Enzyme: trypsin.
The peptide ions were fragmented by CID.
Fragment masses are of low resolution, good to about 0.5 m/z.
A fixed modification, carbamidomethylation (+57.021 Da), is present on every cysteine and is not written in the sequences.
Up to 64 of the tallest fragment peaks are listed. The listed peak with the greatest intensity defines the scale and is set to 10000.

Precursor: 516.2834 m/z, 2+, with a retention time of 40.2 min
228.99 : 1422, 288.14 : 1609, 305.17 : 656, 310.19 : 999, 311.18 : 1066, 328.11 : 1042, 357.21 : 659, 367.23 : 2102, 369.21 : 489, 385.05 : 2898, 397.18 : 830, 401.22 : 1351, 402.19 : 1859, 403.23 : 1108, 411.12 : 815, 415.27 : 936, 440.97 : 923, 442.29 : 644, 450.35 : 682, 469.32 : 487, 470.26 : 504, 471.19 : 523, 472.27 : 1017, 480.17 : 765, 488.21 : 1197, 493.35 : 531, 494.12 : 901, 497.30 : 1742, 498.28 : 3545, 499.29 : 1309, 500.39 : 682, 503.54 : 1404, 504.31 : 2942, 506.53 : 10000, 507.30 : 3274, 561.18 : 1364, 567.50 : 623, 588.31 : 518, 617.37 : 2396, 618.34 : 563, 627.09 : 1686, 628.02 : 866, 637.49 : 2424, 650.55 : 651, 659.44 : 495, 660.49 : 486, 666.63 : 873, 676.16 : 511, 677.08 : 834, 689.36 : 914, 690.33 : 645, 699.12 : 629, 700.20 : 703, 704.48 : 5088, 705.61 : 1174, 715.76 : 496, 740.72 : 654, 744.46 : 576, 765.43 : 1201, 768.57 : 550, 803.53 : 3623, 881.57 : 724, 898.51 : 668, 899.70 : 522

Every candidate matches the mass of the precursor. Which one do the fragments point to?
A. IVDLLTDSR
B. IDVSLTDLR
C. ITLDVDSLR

Final answer: B, IDVSLTDLR. b and y ions matched in the spectrum: 3 for A, 11 for B and 4 for C.

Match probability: 0.90
Peak annotations:
b2: 228.99
y2: 288.14
b3-H2O: 310.19
b3: 328.11
b4-H2O: 397.18
y7++: 402.19
b4: 415.27
y4: 504.31
y5: 617.37
y5 13C: 618.34
y6: 704.48
y6 13C: 705.61
b7: 744.46
y7: 803.53